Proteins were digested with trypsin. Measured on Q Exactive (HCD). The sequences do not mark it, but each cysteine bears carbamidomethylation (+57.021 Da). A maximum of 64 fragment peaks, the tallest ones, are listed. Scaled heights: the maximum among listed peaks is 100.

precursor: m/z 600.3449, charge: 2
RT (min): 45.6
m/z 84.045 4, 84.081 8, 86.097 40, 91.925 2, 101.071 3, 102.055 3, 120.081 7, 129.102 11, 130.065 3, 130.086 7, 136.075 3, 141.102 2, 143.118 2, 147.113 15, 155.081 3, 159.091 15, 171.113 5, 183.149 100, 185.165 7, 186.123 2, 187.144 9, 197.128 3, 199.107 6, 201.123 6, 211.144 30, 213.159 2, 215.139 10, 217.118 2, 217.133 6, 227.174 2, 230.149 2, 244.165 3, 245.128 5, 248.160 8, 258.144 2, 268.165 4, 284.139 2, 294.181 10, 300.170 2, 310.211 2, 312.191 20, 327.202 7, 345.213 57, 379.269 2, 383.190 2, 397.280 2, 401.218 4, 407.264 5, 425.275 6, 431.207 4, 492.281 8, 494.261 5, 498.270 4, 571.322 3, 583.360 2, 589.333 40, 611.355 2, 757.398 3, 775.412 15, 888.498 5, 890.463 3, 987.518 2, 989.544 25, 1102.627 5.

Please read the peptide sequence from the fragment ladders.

The 2+ precursor at m/z 600.3449 corresponds to a neutral mass of 1198.675 Da.

y ladder, starting at 19.018 for water plus a proton, read from the C-terminus:
y1 147.113: +128.095 = K
y2 248.160: +101.047 = T
y3 345.213: +97.053 = P
y4 492.281: +147.068 = F
y5 589.333: +97.052 = P
y6 775.412: +186.079 = W
y7 888.498: +113.086 = L/I
y8 989.544: +101.046 = T
y9 1102.627: +113.083 = L/I
Step from the last y ion to MH+: 97.06 = P

In the b series, reading runs from the N-terminus and begins at a proton (1.007):
b2 211.144: +210.137 = a gap that fits L/I + P (order open)
b3 312.191: +101.047 = T
b4 425.275: +113.084 = L/I
b5 611.355: +186.080 = W

The matched peptide reads PITLWPFPTK and has a calculated mass of 1198.675 Da. Caveat: nothing in these steps tells L from I.

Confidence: high
Peak assignments: 147.113 (y1), 248.160 (y2), 345.213 (y3), 492.281 (y4), 589.333 (y5), 775.412 (y6), 888.498 (y7), 989.544 (y8), 1102.627 (y9), 211.144 (b2), 312.191 (b3), 425.275 (b4), 611.355 (b5), 129.102 (y1-H2O), 130.086 (y1-NH3), 230.149 (y2-H2O), 327.202 (y3-H2O), 571.322 (y5-H2O), 757.398 (y6-H2O), 294.181 (b3-H2O), 407.264 (b4-H2O), 183.149 (a2), 397.280 (a4), 583.360 (a5), 171.113 (internal-PT-CO), 187.144 (internal-IT-CO), 197.128 (internal-IT-H2O), 199.107 (internal-PT), 215.139 (internal-IT), 217.133 (internal-PF-CO), 245.128 (internal-PF), 284.139 (internal-WP), 300.170 (internal-LW), 401.218 (internal-TLW), 431.207 (internal-WPF), 498.270 (internal-TLWP), 84.081 (Imm-K-NH3), 86.097 (Imm-L/I), 120.081 (Imm-F), 159.091 (Imm-W)